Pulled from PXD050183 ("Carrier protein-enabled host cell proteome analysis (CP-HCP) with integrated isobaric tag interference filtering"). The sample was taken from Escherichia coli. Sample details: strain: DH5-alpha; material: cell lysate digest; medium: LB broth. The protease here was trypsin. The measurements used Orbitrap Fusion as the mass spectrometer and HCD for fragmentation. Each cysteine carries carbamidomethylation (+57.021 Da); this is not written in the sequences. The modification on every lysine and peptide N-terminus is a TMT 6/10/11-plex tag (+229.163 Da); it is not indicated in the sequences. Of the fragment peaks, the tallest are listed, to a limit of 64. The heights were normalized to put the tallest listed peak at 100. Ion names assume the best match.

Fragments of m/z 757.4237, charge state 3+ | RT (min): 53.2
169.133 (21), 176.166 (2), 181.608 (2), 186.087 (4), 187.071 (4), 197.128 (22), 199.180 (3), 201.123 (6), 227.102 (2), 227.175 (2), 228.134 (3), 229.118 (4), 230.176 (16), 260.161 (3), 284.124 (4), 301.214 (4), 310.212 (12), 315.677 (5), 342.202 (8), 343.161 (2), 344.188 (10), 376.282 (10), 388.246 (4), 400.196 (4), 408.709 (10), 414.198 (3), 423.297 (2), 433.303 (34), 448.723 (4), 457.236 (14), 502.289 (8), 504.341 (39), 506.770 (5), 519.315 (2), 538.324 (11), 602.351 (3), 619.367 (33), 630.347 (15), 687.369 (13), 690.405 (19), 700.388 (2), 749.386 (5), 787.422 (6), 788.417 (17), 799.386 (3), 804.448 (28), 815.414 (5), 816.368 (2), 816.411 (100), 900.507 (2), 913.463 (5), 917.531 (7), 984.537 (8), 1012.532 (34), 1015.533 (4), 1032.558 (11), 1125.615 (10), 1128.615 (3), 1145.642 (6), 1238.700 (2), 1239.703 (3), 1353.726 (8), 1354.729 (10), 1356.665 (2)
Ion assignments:
mz,ion
376.282,y(1)
433.303,y(2)
504.341,y(3)
619.367,y(4)
690.405,y(5)
804.448,y(6)
917.531,y(7)
1032.558,y(8)
1145.642,y(9)
301.214,b(1)
388.246,b(2)
502.289,b(3)
630.347,b(4)
687.369,b(5)
816.411,b(6)
913.463,b(7)
1012.532,b(8)
1125.615,b(9)
1238.700,b(10)
1353.726,b(11)
787.422,y(6)-17
900.507,y(7)-17
1015.533,y(8)-17
1128.615,y(9)-17
799.386,b(6)-17
602.351,a(4)
788.417,a(6)
984.537,a(8)
169.133,internal-PV-28
186.087,internal-QG
187.071,internal-GE
197.128,internal-PV
199.180,internal-IL-28
201.123,internal-LD-28
227.102,internal-EP
227.175,internal-IL
228.134,internal-IN
229.118,internal-LD
284.124,internal-GEP
310.212,internal-PVI
342.202,internal-ILD
343.161,internal-DIN
414.198,internal-DINA
423.297,internal-PVIL
538.324,internal-PVILD
1239.703,b(10) M+1
1354.729,b(11) M+1
Interpretation: ASNQGEPVILDINADAGK
Confidence: very high
PTMs: only the fixed ones | Calculated mass: 2269.2320 Da | Precursor mass error: +7.6 ppm | Explained intensity: 86% | Backbone bonds with an ion: 17 of 17 | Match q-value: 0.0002 | Protein match: Septum site-determining protein MinD (minD, P0AEZ5) | Residues: 220-237 | Taxon: Escherichia coli